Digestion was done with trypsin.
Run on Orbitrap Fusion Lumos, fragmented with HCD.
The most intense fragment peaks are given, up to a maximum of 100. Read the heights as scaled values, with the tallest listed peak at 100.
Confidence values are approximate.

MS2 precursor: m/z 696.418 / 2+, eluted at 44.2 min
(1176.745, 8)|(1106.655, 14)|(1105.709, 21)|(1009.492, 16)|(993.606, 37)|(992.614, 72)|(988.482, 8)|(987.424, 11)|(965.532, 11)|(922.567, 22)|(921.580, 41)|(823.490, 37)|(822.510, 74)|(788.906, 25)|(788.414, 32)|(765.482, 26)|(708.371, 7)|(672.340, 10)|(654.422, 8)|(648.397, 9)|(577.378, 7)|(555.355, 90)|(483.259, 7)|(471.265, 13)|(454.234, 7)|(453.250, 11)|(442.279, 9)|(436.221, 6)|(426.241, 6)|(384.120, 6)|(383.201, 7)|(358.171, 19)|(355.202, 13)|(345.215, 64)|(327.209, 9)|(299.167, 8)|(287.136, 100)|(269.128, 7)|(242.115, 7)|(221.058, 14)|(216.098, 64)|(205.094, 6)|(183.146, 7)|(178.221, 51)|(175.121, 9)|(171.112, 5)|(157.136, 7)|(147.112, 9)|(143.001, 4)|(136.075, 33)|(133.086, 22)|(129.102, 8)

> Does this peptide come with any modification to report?
No.

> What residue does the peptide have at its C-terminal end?
The residue is lysine (K).

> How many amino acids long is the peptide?
14 residues in total.

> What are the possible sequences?
TNAIAVGPIPLPTK
Assignment confidence: 0.99

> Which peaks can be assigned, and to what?
b3+ 287.136; y5+ 555.355; y8+ 822.510; y10+ 992.614; b2+ 216.098; y3+ 345.215; y9+ 921.580; y7+ 765.482; y11+ 1105.709; b5+ 471.265; b5-H2O+ 453.250; y1+ 147.112; y3-H2O+ 327.209; y12+ 1176.745; y1-H2O+ 129.102; b5-NH3+ 454.234; b3-H2O+ 269.128; internal-AV 171.112

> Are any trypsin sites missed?
Count: 0.

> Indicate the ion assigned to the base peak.
The peak at m/z 287.136 comes from b3+, that is, the first 3 residues (TNA), charge 1+.